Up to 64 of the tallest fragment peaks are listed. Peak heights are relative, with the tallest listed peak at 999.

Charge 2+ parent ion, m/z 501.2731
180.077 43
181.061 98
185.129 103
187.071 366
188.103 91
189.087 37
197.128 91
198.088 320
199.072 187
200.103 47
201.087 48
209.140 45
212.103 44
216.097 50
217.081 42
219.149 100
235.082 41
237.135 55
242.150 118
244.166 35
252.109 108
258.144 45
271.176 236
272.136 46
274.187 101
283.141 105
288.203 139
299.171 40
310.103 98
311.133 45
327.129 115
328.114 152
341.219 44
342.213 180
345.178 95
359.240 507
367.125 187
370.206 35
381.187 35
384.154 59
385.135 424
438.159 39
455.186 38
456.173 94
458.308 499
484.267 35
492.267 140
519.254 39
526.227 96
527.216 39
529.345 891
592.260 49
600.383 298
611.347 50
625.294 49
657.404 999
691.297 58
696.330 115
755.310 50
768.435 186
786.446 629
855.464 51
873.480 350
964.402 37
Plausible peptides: {"QSEGAAVAIR": 0.99}
Mods: none
Mass error: +1.5 ppm
Protein's organism: Leishmania mexicana
Order not shown by the fragments: I9-R10
Peak annotations: 657.404 is y7 | 529.345 is y5 | 786.446 is y8 | 359.240 is y3 | 458.308 is y4 | 385.135 is b4-17 | 187.071 is int. EG | 873.480 is y9 | 198.088 is b2-18 | 600.383 is y6 | 271.176 is y2-17 | 199.072 is b2-17 | 768.435 is y8-18 | 342.213 is y3-17 | 328.114 is b3-17 | 492.267 is parent-18(2+) | 288.203 is y2 | 242.150 is int. AAV | 696.330 is b8-18 | 327.129 is b3-18 | 185.129 is int. AI | 526.227 is b6-18 | 456.173 is b5-17 | 188.103 is a2 | 384.154 is b4-18 | 855.464 is y9-18 | 216.097 is b2 | 625.294 is b7-18 | 200.103 is int. GAA | 217.081 is int. SE | 299.171 is int. GAAV | 455.186 is b5-18 | 189.087 is int. SE-28

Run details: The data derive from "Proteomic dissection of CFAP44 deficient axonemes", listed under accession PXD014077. The sample under study is from Leishmania mexicana MHOM/GT/2001/U1103. Sample details: strain: MHOM/GT/2001/U1103 Cas9 T7; material: flagellar skeletons (axonemes) of promastigotes; genotype: parental (Cas9 T7); extract: detergent- and salt-insoluble flagellar skeleton fraction. Digestion was done with trypsin. Precursors were fragmented using HCD; instrument: Q Exactive.